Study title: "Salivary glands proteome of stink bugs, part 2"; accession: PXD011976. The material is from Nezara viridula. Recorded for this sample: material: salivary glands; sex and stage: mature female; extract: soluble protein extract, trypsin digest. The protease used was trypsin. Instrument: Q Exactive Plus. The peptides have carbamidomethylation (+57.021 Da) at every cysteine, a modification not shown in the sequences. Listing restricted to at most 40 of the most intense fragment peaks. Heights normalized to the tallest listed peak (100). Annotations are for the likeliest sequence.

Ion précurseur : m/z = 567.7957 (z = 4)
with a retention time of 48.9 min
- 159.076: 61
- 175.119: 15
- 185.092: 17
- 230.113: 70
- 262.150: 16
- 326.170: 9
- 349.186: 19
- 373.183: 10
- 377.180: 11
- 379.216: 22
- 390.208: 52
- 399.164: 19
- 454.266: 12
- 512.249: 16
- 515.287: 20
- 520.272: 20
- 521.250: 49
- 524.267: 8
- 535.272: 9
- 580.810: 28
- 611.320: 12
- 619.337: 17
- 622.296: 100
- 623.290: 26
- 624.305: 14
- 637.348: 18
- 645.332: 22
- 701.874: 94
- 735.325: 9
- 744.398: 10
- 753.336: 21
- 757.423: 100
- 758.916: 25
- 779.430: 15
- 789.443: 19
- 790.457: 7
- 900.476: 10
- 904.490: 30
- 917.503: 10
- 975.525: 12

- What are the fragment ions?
  175.119,y1 +R
262.150,y2 +S
390.208,y3 +Q
521.250,y4 +M
622.296,y5 +T
753.336,y6 +M
326.170,b3 +LPD
454.266,b4 +K
779.430,b7 +PLD
515.287,b9^2 +LH
580.810,b10^2 +M
637.348,b11^2 +I
701.874,b12^2 +E
373.183,y3-NH3
735.325,y6-H2O

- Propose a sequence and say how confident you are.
  LPDKPLDLHMIEIMTMQSR 99%
Probable second peptide in the scan: TGAFPWDLVK [z=2] - b2 159.076, b3 230.113, b4 377.180, y6 757.423, y7 904.490, y8 975.525